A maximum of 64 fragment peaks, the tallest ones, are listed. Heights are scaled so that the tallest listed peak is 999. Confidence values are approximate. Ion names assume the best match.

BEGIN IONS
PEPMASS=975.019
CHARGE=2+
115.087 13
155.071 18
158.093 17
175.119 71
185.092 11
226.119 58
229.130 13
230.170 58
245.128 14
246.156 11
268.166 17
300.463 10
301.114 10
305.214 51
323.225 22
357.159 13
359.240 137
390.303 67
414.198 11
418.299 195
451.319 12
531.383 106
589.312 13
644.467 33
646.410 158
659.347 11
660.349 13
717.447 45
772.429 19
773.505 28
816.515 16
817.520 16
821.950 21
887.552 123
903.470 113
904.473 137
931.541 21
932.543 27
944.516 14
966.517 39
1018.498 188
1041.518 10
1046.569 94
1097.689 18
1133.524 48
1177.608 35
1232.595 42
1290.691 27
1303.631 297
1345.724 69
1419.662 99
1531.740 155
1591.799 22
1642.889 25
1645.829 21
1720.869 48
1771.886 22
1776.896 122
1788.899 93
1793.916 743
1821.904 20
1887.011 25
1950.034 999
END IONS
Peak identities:
* 175.119 = y1+ +R
* 246.156 = y2+ +A
* 359.240 = y3+ +I
* 659.347 = y6+ +AND
* 772.429 = y7+ +L
* 903.470 = y8+ +M
* 1018.498 = y9+ +D
* 1133.524 = y10+ +D
* 1232.595 = y11+ +V
* 1303.631 = y12+ +A
* 1531.740 = y14+ +LD
* 418.299 = b1+ +[TMTpro]-L
* 531.383 = b2+ +L
* 646.410 = b3+ +D
* 717.447 = b4+ +A
* 816.515 = b5+ +V
* 931.541 = b6+ +D
* 1046.569 = b7+ +D
* 1177.608 = b8+ +M
* 1290.691 = b9+ +L
* 158.093 = y1-NH3+
* 229.130 = y2-NH3+
* 390.303 = a1+
* 301.114 = int(AND)
* 414.198 = int(LAND)
* 305.214 = tag ion
* 817.520 = b5+ M+1
Top hit: [TMTpro]-LLDAVDDMLANDIAR - very strong
PTMs: a TMTpro tag on the N-terminus | Monoisotopic mass: 1948.0260 Da | Intensity explained: 39% | Protein match: EH domain-containing protein 1 (LOC103063843, A0A9F2R9T6) | Location: 242-256 | Measured neutral mass: 1948.023 Da

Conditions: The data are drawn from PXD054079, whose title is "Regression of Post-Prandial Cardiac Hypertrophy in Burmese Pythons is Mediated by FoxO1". Species: Python bivittatus. The sample: material: heart ventricle tissue; mixed: pooled feeding timepoints (TMT multiplex). For digestion, trypsin was used. The data come from Q Exactive HF-X. Processing: isotope clusters collapsed and converted to charge 1; other peaks left as measured.